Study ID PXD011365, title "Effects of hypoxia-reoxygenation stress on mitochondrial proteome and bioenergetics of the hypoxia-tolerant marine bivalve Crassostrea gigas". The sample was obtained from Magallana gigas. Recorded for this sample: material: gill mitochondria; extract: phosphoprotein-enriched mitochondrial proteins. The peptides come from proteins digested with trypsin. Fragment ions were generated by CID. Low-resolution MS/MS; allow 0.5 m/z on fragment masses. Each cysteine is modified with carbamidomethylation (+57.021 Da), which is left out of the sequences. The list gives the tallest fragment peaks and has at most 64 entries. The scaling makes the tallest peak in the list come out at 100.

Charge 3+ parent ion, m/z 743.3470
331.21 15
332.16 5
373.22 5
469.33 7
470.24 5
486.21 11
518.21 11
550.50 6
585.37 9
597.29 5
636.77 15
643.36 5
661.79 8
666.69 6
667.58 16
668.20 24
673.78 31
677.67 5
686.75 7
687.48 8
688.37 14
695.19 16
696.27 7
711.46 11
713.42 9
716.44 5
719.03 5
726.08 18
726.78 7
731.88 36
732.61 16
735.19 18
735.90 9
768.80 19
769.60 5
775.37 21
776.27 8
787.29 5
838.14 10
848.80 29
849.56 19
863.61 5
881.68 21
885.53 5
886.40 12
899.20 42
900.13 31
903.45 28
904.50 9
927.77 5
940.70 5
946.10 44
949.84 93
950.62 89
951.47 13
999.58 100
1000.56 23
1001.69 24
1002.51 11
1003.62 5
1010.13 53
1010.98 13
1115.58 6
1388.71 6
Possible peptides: {"CAVTTCYTGDNGVLKTPDGAK": "fairly high, 90%"}
Chemical formula: C92H150N26O34S2
Precursor error: -2.6 ppm
Share of listed intensity explained: 22%
Cleavages seen: 8 of 20
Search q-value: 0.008
Neutral mass: 2227.019 Da
Order not fixed by the main ion series: C1-V3, G9-D10, N11-L14, K15-K21
Interpreted peaks:
949.84 y18++
899.20 y17++
848.80 y16++
768.80 y15++
331.21 b3+
636.77 y13++
469.33 y5-H2O+
686.75 y14++
550.50 y11++
373.22 y4-NH3+
716.44 y7+